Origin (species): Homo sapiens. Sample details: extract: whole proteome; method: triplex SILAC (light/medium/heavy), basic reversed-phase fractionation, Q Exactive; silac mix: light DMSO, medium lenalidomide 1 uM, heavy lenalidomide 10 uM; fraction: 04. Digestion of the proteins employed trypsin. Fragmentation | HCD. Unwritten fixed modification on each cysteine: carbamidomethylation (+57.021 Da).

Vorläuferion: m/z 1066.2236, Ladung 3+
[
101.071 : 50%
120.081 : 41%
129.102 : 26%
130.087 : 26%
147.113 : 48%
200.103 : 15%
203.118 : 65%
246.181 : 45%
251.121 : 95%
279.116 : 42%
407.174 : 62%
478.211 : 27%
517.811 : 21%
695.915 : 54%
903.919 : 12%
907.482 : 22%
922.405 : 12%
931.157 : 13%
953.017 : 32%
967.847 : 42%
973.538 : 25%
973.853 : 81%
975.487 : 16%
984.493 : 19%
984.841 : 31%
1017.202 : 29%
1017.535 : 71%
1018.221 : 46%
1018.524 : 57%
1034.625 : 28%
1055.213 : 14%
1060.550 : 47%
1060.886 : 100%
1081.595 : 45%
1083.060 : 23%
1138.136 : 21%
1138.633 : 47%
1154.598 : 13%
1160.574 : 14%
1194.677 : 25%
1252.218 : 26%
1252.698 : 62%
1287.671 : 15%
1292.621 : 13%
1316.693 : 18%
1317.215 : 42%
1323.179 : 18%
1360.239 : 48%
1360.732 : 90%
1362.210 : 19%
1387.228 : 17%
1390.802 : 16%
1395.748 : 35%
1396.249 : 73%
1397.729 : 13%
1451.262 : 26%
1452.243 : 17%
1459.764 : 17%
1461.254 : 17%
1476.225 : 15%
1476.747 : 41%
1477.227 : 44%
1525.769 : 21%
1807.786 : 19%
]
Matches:
1. FMQASEDLLKEHYVDLKDRPFFAGLVK | firm, 99%
PTMs: none
Molecular formula: C148H226N36O41S
Theoretical neutral mass: 3195.6427 Da
Mass error: +2.0 ppm
Share of listed intensity explained: 63%
Bonds covered: 14 of 26
From protein: Nucleoside diphosphate kinase A (NME1, P15531)
Protein positions: 40-66
Protein's organism: Homo sapiens
Precursor neutral mass: 3195.649 Da
Assigned peaks: immonium Q = 101.07; immonium F = 120.08; y1-H2O+ = 129.10; y1-NH3+ = 130.09; y1+ = 147.11; int(QA) = 200.10; y2+ = 246.18; a2+ = 251.12; b2+ = 279.12; b3+ = 407.17; b4+ = 478.21; y9++ = 517.81; y12++ = 695.92; b15++ = 903.92; b8+ = 922.41; y16++ = 953.02; y26+++ = 1017.20; y17++ = 1017.54; y9+ = 1034.63; precursor-NH3+++ = 1060.55; precursor-NH3+++ iso1 = 1060.89; y18++ = 1081.60; y19++ = 1138.14; y19++ iso1 = 1138.63; y20++ = 1194.68; b11+ = 1292.62; y22++ = 1316.69; y23++ = 1360.24; y23++ iso1 = 1360.73; y24-NH3++ = 1387.23; y12+ = 1390.80; y24++ = 1395.75; y24++ iso1 = 1396.25; y25-NH3++ = 1451.26; y25++ = 1459.76; b25++ = 1476.23; b26++ = 1525.77